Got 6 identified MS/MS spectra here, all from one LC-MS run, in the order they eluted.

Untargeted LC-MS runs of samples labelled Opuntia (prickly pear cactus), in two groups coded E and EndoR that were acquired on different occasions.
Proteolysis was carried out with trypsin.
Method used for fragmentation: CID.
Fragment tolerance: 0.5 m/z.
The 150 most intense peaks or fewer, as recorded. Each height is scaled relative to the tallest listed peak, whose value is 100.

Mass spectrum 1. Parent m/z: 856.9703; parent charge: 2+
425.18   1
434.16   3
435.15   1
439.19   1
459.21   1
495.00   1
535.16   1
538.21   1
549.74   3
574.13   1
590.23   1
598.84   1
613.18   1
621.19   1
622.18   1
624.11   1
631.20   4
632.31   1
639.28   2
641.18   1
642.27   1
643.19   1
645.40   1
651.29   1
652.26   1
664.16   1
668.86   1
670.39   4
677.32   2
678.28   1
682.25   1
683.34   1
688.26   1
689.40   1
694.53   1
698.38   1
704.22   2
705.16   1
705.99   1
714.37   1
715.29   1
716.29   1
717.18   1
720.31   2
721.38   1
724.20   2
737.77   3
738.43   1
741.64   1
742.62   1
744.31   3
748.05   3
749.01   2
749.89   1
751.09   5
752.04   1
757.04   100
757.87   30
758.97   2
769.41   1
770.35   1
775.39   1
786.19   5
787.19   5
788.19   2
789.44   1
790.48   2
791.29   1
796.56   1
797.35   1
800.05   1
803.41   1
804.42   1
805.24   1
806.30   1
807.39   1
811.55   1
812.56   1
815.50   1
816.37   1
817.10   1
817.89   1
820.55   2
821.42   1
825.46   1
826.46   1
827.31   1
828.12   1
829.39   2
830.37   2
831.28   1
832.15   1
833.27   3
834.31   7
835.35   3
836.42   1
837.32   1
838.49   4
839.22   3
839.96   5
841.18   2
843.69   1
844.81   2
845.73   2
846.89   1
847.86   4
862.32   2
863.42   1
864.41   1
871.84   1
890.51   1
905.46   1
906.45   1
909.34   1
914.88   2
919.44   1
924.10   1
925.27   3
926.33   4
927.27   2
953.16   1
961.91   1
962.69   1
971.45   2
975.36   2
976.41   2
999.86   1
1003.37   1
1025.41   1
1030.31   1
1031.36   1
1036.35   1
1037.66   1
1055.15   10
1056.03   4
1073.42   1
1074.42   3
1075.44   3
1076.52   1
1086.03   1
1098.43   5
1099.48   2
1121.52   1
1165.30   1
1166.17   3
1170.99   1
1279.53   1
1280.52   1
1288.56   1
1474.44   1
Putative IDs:
  TVPQNVVLGQSGVTWK, 99%
Peak annotations: {"434.16": "y3", "435.15": "y3 M+1", "677.32": "y6", "678.28": "y6 M+1", "757.04": "y14(2+)", "862.32": "y8", "863.42": "y8 M+1"}

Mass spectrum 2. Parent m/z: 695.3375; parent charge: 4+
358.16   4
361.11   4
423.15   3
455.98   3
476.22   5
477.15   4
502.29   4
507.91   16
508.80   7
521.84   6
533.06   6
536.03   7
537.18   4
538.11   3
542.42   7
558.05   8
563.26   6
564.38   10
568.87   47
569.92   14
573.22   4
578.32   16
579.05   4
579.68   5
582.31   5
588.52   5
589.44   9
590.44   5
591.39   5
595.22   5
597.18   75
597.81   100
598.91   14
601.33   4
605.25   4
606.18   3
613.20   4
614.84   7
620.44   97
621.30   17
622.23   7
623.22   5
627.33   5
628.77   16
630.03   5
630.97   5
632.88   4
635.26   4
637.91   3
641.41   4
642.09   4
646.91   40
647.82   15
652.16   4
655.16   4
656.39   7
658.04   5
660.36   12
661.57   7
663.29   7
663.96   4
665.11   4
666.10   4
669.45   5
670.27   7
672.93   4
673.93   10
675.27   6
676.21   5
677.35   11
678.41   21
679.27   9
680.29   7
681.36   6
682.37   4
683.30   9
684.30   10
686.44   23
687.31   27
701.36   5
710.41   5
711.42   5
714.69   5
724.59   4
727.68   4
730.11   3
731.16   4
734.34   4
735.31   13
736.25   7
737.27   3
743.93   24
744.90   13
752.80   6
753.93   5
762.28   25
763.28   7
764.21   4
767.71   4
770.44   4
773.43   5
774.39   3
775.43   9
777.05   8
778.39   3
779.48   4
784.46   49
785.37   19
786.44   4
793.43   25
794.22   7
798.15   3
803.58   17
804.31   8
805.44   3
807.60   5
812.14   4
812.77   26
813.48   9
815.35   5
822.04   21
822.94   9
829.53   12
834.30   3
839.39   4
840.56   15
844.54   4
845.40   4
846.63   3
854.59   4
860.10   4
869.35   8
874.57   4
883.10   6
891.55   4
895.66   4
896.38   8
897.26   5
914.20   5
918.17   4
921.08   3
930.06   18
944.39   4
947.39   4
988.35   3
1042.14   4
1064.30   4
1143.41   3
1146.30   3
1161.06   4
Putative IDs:
  LESGHEEEMLTETVGPEHIAEVVSR, 90%
Peak annotations: {"568.87": "y10(2+)", "578.32": "b10(2+)", "589.44": "y5", "597.81": "y11(2+)", "628.77": "b11(2+)", "646.91": "y12(2+)", "660.36": "y6", "684.30": "b12-H2O(2+)", "743.93": "b13(2+)", "762.28": "y14(2+)", "773.43": "y7", "784.46": "b14-H2O(2+)", "793.43": "b14(2+)", "803.58": "y15-H2O(2+)", "812.77": "y15(2+) or b15-H2O(2+)", "822.04": "b15(2+)"}

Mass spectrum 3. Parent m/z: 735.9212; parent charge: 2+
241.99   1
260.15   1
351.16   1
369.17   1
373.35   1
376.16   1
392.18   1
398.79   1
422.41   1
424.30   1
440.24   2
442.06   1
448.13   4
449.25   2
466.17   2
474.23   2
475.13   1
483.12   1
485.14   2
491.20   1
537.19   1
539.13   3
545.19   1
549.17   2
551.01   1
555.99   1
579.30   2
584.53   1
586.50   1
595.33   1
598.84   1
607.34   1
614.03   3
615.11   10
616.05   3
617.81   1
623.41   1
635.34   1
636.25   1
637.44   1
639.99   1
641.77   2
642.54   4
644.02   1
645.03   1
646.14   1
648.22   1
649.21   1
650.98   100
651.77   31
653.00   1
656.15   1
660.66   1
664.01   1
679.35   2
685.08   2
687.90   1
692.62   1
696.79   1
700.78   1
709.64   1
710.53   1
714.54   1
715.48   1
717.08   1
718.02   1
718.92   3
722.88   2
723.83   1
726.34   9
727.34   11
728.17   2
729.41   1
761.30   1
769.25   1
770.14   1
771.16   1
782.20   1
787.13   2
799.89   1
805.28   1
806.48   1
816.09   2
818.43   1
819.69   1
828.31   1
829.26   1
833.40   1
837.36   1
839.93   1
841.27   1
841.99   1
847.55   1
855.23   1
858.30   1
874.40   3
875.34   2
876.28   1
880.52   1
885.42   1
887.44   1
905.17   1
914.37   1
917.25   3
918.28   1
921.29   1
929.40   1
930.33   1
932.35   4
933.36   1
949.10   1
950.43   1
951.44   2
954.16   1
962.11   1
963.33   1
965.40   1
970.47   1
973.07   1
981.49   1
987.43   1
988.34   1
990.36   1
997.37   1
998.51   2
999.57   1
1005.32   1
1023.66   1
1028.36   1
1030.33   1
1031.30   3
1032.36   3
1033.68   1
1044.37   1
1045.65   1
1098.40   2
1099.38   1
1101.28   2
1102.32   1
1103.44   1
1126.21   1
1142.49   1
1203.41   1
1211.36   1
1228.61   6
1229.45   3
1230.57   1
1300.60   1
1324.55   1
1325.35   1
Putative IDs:
  GIPTAVNC(cam)LATLLK, 99%
Peak annotations: {"474.23": "y4", "539.13": "b6", "641.77": "y12-H2O(2+)", "650.98": "y12(2+)", "932.35": "y8", "933.36": "y8 M+1", "1031.30": "y9", "1032.36": "y9 M+1"}

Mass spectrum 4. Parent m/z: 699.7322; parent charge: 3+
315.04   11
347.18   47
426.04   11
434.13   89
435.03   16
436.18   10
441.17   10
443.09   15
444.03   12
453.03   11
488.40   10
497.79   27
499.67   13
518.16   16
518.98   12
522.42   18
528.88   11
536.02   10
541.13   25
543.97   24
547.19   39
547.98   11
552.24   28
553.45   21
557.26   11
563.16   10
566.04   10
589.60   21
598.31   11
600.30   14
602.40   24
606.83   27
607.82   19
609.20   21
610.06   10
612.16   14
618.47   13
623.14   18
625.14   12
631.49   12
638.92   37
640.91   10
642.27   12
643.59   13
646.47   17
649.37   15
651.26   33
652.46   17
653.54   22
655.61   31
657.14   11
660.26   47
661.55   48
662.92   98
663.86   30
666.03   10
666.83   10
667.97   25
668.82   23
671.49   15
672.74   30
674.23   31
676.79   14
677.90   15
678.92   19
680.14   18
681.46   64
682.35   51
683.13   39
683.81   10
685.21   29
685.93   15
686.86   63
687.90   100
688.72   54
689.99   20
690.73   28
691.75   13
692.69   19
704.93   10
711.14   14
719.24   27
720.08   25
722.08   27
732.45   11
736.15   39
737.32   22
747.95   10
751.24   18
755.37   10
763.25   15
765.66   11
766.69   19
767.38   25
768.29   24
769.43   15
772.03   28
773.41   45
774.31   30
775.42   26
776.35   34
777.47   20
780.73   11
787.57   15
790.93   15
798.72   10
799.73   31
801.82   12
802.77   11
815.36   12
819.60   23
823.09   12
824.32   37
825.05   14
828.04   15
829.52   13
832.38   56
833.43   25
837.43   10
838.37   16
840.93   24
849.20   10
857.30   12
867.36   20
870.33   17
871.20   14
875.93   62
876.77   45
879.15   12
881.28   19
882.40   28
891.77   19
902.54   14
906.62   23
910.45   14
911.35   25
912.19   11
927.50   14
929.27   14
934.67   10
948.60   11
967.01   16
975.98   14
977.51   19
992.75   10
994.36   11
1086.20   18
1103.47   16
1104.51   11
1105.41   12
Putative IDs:
  DAQKPLDILSNEIILSSLK, 99%
Peak annotations: {"315.04": "b3", "347.18": "y3", "434.13": "y4", "435.03": "y4 M+1", "443.09": "b4", "497.79": "b9(2+)", "547.19": "y5", "552.24": "y10(2+)", "598.31": "b11(2+)", "660.26": "y6", "661.55": "y18(3+)", "662.92": "b12(2+)", "773.41": "y7", "776.35": "b14(2+)", "828.04": "y15(2+)", "832.38": "b15(2+)", "875.93": "b16(2+)", "881.28": "b8", "902.54": "y8", "975.98": "b18(2+)", "994.36": "b9", "1103.47": "y10", "1104.51": "y10 M+1"}

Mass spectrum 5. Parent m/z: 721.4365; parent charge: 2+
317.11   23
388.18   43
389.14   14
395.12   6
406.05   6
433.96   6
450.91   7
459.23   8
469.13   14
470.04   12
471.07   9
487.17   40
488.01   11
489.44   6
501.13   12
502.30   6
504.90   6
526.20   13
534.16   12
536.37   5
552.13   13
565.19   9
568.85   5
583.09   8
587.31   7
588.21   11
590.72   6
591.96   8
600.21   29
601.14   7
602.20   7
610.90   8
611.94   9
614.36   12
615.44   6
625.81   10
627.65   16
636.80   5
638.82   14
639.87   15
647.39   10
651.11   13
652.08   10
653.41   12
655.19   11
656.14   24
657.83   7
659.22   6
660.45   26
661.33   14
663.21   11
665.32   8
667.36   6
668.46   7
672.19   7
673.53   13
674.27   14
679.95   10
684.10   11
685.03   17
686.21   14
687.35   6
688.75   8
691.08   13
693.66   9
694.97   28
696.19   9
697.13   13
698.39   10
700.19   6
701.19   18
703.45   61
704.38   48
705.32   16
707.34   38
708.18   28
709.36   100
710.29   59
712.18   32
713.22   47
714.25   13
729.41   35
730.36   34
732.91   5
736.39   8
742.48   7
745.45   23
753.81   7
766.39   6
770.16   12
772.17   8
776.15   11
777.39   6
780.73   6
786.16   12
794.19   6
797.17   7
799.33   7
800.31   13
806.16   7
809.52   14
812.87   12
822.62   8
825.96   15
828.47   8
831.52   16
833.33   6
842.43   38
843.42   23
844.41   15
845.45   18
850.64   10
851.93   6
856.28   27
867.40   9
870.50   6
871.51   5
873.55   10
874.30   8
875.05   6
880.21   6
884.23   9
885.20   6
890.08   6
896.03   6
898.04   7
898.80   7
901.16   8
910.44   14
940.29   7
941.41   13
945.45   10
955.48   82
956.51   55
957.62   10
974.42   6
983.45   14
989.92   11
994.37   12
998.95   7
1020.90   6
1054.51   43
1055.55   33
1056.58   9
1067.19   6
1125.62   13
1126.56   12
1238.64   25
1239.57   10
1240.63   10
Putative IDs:
  TSAQVILDLIALGK, 99%
Peak annotations: {"317.11": "y3", "388.18": "y4", "389.14": "y4 M+1", "459.23": "a5", "469.13": "b5-H2O", "487.17": "b5", "488.01": "b5 M+1", "501.13": "y5", "600.21": "b6", "601.14": "b6 M+1", "614.36": "y6", "615.44": "y6 M+1", "712.18": "parent-H2O(2+)", "729.41": "y7", "842.43": "y8", "843.42": "y8 M+1", "941.41": "b9", "955.48": "y9", "956.51": "y9 M+1", "1054.51": "y10 or b10", "1125.62": "b11", "1238.64": "b12", "1239.57": "b12 M+1"}

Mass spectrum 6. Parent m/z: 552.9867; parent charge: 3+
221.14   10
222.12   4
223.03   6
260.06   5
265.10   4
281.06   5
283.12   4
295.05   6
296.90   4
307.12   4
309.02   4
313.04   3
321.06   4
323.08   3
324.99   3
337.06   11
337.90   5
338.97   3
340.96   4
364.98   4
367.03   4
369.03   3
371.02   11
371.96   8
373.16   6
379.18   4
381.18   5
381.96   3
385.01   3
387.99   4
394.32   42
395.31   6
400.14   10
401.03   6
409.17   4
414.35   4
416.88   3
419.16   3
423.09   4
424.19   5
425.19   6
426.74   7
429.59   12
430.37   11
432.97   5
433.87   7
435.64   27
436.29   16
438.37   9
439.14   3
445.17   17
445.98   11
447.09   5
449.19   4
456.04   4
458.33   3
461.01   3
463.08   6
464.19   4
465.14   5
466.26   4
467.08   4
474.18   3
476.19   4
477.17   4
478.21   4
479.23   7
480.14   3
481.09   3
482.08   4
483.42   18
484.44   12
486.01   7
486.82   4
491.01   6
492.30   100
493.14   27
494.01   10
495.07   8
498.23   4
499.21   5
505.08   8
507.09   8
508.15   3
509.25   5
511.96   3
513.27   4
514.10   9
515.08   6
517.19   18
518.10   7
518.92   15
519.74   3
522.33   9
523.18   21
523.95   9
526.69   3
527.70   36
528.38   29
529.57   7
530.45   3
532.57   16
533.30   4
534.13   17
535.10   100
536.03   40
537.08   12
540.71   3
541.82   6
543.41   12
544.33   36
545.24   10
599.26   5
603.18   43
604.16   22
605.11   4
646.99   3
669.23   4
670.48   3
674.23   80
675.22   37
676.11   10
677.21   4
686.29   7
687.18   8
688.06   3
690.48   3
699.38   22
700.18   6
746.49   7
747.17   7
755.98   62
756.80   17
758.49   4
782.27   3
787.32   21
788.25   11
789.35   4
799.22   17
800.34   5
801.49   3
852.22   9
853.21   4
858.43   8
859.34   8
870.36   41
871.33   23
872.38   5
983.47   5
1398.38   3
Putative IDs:
  VGTLDSLLALADDLIK, 99%
Peak annotations: {"260.06": "y2", "371.02": "b4", "394.32": "y7(2+)", "400.14": "b8(2+)", "429.59": "y8(2+)", "435.64": "b9(2+)", "483.42": "b10-H2O(2+)", "492.30": "b10(2+)", "518.92": "b11-H2O(2+)", "527.70": "b11(2+)", "603.18": "y5", "604.16": "y5 M+1", "674.23": "y6", "675.22": "y6 M+1", "686.29": "b7", "699.38": "b14(2+)", "755.98": "b15(2+)", "787.32": "y7", "788.25": "y7 M+1", "799.22": "b8", "800.34": "b8 M+1", "858.43": "y8", "870.36": "b9", "871.33": "b9 M+1", "983.47": "b10"}